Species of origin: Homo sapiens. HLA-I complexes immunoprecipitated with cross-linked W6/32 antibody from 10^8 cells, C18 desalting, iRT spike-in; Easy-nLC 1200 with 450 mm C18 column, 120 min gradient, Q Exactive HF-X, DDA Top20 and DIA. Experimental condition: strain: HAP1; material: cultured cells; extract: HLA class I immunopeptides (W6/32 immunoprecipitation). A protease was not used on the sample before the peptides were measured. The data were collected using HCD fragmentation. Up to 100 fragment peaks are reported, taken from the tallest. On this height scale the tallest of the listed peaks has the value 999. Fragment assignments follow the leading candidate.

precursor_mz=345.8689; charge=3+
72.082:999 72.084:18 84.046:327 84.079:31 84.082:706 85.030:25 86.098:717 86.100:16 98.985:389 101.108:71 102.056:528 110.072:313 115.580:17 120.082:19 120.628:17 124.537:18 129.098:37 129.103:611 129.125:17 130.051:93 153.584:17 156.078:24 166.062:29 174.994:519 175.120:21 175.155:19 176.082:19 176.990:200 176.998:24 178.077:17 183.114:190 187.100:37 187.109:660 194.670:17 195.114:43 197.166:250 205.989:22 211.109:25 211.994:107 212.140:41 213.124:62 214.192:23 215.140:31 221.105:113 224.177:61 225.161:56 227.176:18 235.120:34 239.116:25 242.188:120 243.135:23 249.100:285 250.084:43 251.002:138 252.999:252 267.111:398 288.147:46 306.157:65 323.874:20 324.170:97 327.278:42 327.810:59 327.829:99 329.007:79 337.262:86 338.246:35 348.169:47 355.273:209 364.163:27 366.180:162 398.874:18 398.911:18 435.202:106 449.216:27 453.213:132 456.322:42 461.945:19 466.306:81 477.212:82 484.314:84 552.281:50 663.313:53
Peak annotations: 72.082: imm V, 84.046: imm E-H2O, 84.082: imm K-NH3, 86.098: imm L/I, 101.108: a(1), 102.056: imm E, 110.072: imm H, 187.109: y(2), 214.192: a(2), 224.177: b(2)-H2O, 225.161: b(2)-NH3, 242.188: b(2), 306.157: y(3)-H2O, 324.170: y(3), 327.278: a(3), 337.262: b(3)-H2O, 338.246: b(3)-NH3, 348.169: VEH-H2O internal, 355.273: b(3), 364.163: EHP internal, 366.180: VEH internal, 435.202: y(4)-H2O, 453.213: y(4), 456.322: a(4), 466.306: b(4)-H2O, 484.314: b(4), 552.281: y(5), 663.313: y(6)-H2O
Putative peptide: KLLEVEHPA - 99%
Formula: C47H78N12O14 | Precursor mass error: +8.5 ppm | Matched intensity: 55% | Species: Homo sapiens | Residues whose order the peaks leave open: K1-L2, P8-A9